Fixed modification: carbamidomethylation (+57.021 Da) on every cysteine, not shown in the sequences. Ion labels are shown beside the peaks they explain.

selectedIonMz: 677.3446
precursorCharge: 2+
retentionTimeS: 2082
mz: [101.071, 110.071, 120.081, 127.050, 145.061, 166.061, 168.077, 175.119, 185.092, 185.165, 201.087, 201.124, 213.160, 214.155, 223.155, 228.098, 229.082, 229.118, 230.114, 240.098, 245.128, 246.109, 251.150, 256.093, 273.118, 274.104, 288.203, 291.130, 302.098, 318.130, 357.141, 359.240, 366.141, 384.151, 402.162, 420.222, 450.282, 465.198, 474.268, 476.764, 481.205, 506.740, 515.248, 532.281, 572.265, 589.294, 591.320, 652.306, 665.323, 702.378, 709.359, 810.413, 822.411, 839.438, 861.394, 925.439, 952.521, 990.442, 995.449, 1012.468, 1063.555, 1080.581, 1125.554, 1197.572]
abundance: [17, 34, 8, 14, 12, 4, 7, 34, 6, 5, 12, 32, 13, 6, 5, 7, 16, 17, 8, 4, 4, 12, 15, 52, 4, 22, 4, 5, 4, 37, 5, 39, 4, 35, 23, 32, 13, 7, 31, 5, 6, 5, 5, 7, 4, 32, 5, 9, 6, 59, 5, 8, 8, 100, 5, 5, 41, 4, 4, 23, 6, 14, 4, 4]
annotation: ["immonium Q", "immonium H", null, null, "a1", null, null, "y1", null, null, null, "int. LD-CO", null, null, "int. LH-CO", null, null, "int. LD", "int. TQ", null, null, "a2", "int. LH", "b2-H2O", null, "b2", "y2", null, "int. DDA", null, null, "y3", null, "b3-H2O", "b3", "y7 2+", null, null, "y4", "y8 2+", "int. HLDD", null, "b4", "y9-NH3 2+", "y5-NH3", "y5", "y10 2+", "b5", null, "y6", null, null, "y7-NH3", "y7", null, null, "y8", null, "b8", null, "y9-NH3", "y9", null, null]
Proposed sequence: [Carbamyl]-ETQLHLDDALR (0.99)
Modifications: carbamylation on the N-terminus; Chemical formula: C56H92N18O21; Calculated monoisotopic mass: 1352.6684 Da; Precursor mass error: +4.6 ppm; Source protein: Myosin-8 (MYH8, P13535); Residues: 1655-1665; Protein's organism: Homo sapiens; Precursor neutral mass: 1352.675 Da

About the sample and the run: Sample organism: Homo sapiens. The protein sample was treated with trypsin for digestion. The peptide ions were fragmented by HCD.